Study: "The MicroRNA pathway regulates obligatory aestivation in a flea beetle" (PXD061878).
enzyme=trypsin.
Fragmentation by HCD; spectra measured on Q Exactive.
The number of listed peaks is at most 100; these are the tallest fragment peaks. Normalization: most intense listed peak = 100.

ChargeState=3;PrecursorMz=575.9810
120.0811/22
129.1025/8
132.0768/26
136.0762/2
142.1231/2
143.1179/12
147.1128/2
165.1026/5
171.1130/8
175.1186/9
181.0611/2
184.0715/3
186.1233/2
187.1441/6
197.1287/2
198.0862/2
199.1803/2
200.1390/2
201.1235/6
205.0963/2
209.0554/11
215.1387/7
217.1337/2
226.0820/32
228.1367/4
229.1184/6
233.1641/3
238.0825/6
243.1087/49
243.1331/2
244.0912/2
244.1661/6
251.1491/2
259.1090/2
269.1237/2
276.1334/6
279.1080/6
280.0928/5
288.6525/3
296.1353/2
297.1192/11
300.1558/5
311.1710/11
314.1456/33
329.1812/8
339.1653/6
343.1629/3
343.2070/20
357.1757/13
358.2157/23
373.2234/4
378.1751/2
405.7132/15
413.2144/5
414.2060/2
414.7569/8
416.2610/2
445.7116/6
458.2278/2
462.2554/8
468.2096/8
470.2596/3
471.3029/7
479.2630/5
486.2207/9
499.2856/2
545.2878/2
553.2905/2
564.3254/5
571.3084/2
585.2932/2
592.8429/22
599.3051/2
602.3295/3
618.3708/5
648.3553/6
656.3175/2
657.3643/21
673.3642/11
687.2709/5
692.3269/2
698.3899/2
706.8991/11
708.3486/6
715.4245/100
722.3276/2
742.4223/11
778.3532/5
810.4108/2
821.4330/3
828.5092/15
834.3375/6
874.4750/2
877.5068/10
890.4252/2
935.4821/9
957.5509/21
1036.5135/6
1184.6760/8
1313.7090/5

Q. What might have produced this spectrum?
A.
1. NQAVEGGIEIPFKPAR [99%]

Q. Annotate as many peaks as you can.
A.
y6 715.42
b2 243.11
b3 314.15
b2-17 226.08
y6^2 358.22
imm(F) 120.08
y11^2 592.84
y12^2 657.36
y8 957.55
y3 343.21
y7 828.51
internal AVEG 357.18
internal AV-28 143.12
y14^2 742.42
y13^2 706.90
b3-17 297.12
y1 175.12
y11 1184.68
internal AV 171.11
y7^2 414.76
y4 471.30
internal IE-28 215.14
internal VE-28 201.12
y12-18^2 648.36
internal VE 229.12
b4 413.21
y5 618.37
y12 1313.71
internal AVE 300.16
internal PFK 373.22
internal VEGG 343.16
internal IE 243.13
internal EGG 244.09
b3-18 296.14